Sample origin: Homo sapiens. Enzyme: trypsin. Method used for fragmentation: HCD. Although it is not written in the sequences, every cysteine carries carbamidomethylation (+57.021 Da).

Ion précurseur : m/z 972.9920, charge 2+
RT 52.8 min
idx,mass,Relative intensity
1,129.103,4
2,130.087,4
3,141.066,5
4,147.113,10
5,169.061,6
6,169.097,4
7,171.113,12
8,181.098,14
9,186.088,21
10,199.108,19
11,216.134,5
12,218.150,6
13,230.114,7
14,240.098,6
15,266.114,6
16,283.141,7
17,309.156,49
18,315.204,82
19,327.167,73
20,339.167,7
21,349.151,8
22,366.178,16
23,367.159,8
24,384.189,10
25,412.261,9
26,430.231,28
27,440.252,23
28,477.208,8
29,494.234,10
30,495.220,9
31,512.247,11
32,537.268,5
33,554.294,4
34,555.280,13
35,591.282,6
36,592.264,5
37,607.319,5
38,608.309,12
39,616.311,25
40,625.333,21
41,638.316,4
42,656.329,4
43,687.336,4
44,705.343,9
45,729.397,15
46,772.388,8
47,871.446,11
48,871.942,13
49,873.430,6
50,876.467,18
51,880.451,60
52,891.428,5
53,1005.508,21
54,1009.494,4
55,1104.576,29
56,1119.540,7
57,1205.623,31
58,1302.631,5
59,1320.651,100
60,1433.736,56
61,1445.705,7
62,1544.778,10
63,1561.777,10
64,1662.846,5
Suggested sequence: ANPTQLN(deam)TVEFLWDPAK 0.99
PTMs: deamidation on N7
Formula: C89H133N21O28
Precursor error: +3.4 ppm
Explained intensity: 87%
Cleavages seen: 15 of 16
Protein: Alpha-globin transcription factor CP2 (TFCP2, Q12800)
Species: Homo sapiens
Measured neutral mass: 1943.969 Da
Stretches of unproven order: A1-N2
What each peak is: 147.113 [y1 +K], 218.150 [y2 +A], 315.204 [y3 +P], 430.231 [y4 +D], 616.311 [y5 +W], 729.397 [y6 +L], 876.467 [y7 +F], 1005.508 [y8 +E], 1104.576 [y9 +V], 1205.623 [y10 +T], 1320.651 [y11 +N(deam)], 1433.736 [y12 +L], 1662.846 [y14 +TQ], 880.451 [y15²⁺ +P], 186.088 [b2 +AN], 283.141 [b3 +P], 384.189 [b4 +T], 512.247 [b5 +Q], 625.333 [b6 +L], 129.103 [y1-H2O], 130.087 [y1-NH3], 1302.631 [y11-H2O], 1544.778 [y13-NH3], 871.446 [y15-H2O²⁺], 871.942 [y15-NH3²⁺], 169.061 [b2-NH3], 266.114 [b3-NH3], 366.178 [b4-H2O], 367.159 [b4-NH3], 494.234 [b5-H2O], 495.220 [b5-NH3], 607.319 [b6-H2O], 608.309 [b6-NH3], 169.097 [int(PA)], 171.113 [int(PT-CO)], 181.098 [int(PT-H2O)], 199.108 [int(PT)], 230.114 [int(TQ)], 309.156 [int(PTQ-H2O)], 327.167 [int(PTQ)], 440.252 [int(PTQL)], 555.280 [int(PTQLN(deam))], 656.329 [int(PTQLN(deam)T)]